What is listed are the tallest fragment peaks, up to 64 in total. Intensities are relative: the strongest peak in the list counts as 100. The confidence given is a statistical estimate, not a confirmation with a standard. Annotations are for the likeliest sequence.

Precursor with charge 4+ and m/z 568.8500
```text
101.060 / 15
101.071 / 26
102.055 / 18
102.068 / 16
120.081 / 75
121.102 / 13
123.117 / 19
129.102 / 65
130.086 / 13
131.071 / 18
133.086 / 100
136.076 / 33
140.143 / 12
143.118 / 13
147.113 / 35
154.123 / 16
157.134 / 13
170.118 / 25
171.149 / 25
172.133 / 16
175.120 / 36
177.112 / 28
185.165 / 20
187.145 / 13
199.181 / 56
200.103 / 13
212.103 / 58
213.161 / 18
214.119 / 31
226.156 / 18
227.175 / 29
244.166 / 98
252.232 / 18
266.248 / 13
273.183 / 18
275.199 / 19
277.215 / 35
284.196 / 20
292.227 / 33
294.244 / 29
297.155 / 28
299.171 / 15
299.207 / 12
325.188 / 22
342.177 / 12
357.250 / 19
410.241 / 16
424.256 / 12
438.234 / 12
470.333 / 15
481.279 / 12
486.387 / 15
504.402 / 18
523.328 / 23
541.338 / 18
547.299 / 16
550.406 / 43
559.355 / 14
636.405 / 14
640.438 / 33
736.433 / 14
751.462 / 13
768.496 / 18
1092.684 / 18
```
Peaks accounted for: 101.071 [Imm-Q]; 129.102 [y1-H2O+]; 130.086 [y1-NH3+]; 147.113 [y1+]; 199.181 [a2+]; 214.119 [GGV internal]; 226.156 [y2-H2O+]; 227.175 [b2+]; 244.166 [y2+]; 284.196 [b3+]; 299.171 [QAV internal]; 325.188 [LPN internal]; 342.177 [QGGV internal]; 357.250 [y3+]; 424.256 [VLPN internal]; 470.333 [y4+]; 523.328 [b6-H2O+]; 541.338 [b6+]; 636.405 [b7-H2O+]; 640.438 [y6+]; 768.496 [y7+]; 1092.684 [y10+]
Hits:
1) LLGGVTIAQGGVLPNIQAVLLPK isolated at M+1 | 0.90
PTMs: none | Elemental formula: C105H183N27O28 | Intensity explained: 38% | Neutral mass: 2271.371 Da (M+1 peak)

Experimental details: The sample comes from Homo sapiens. Recorded for this sample: material: peripheral blood mononuclear cells; treatment: untreated control; extract: nuclear proteins; method: Q Exactive LC-MS/MS. Digestion was done with trypsin. The fragmentation method was HCD.